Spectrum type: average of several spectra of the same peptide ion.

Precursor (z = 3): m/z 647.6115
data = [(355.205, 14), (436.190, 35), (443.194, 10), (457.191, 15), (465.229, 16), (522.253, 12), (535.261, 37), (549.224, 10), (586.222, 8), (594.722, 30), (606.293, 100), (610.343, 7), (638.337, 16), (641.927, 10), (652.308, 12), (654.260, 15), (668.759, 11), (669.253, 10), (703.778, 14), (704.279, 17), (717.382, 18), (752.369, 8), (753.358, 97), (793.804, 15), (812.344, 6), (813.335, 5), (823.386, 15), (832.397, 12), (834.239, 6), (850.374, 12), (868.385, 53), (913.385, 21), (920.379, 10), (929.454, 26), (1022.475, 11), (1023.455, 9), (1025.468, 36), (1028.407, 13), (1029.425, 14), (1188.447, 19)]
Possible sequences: {"TPRPWDC[+57.0215]C[+57.0215]DFAVC[+57.0215]TR": 0.99}
Modifications: carbamidomethylation on C7, carbamidomethylation on C8 and carbamidomethylation on C13 | Elemental formula: C81H121N25O25S3 | Matched intensity: 73% | Bonds covered: 10 of 14 | Stretches of unproven order: P2-R3, P4-W5, C13-R15
Matched peaks: 606.293 (y5); 753.358 (b6); 868.385 (y7); 535.261 (y4); 436.190 (y3); 594.722 (b9^2); 913.385 (b7); 1188.447 (b9); 704.279 (b11^2+i); 638.337 (b5); 457.191 (b7^2); 793.804 (y12^2); 355.205 (b3); 1029.425 (y8+i); 703.778 (b11^2); 1028.407 (y8); 652.308 (internal PRPWD); 850.374 (y7-H2O); 920.379 (y14^2); 641.927 (p-NH3^3); 586.222 (b9-NH3^2); 610.343 (a5); 812.344 (internal PRPWDC[+57.0215]); 834.239 (internal PWDC[+57.0215]C[+57.0215]D); 813.335 (internal PRPWDC[+57.0215]+i)

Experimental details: Species: Zea mays. Dissociation method: CID.